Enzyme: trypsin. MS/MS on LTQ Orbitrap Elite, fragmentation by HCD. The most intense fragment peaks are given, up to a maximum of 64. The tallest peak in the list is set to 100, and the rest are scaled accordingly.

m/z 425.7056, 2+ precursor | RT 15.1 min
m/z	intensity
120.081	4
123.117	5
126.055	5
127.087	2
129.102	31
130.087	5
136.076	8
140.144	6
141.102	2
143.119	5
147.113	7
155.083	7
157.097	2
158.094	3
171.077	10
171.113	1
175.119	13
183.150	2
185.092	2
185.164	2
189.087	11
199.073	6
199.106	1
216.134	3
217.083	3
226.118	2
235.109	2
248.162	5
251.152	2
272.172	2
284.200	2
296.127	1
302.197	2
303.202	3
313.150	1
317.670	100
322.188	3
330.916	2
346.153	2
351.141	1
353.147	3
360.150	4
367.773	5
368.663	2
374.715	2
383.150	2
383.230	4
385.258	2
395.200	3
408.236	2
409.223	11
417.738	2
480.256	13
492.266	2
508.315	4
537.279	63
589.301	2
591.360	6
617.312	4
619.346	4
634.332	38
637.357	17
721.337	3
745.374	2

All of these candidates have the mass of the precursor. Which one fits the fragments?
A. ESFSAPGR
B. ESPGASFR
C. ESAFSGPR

(B)

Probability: 0.99
Labelled peaks: {"175.119": "y1", "322.188": "y2", "409.223": "y3", "480.256": "y4", "537.279": "y5", "634.332": "y6", "317.670": "y6(2+)", "217.083": "b2", "158.094": "y1-NH3", "199.073": "b2-H2O", "296.127": "b3-H2O", "353.147": "b4-H2O", "189.087": "a2", "127.087": "int PG-CO", "155.083": "int PG", "157.097": "int SP-CO", "185.092": "int SP", "226.118": "int PGA", "235.109": "int SF", "313.150": "int SPGA", "120.081": "imm. F"}